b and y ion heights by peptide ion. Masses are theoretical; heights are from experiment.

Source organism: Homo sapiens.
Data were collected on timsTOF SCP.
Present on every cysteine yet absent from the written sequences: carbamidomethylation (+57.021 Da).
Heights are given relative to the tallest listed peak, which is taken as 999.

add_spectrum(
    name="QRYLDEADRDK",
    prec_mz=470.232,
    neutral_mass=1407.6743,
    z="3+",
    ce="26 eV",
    ms2=[(302.6561, 709, "y5 2+"), (338.6743, 999, "b5 2+"), (448.2303, 666, "b3"), (604.3049, 492, "y5"), (640.8151, 890, "y10 2+"), (676.3413, 268, "b5"), (733.3475, 709, "y6"), (848.3745, 644, "y7")]
)

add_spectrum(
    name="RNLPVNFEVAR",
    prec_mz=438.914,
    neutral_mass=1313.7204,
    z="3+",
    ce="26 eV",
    ms2=[(368.1928, 331, "y6 2+"), (384.2354, 999, "b3"), (474.2671, 595, "y4"), (580.3566, 375, "b5"), (621.3355, 979, "y5"), (694.3995, 478, "b6"), (735.3784, 390, "y6")]
)

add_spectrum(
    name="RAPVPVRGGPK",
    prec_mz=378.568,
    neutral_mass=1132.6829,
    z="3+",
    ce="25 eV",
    ms2=[(228.1455, 368, "b2"), (325.1983, 517, "b3"), (355.7190, 669, "y7 2+"), (388.7481, 546, "b7 2+"), (424.2667, 533, "b4"), (445.7696, 999, "b9 2+"), (494.2960, 542, "b10 2+"), (514.3096, 440, "y5"), (613.3780, 428, "y6"), (620.3879, 483, "b6"), (710.4308, 284, "y7")]
)

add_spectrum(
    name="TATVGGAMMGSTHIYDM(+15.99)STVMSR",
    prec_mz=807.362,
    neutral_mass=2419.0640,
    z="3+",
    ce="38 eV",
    ms2=[(274.1397, 695, "b3"), (373.2082, 887, "b4"), (393.1915, 200, "y3"), (487.2511, 687, "b6"), (492.2599, 759, "y4"), (593.3076, 512, "y5"), (658.3103, 639, "b14 2+"), (680.3396, 96, "y6"), (728.8316, 959, "y12 2+"), (772.3476, 999, "y13 2+"), (800.8583, 791, "y14 2+"), (866.3786, 464, "y15 2+"), (931.8988, 895, "y16 2+"), (967.4174, 799, "y17 2+"), (995.9281, 559, "y18 2+"), (1024.4388, 488, "y19 2+"), (1124.4969, 863, "y21 2+")]
)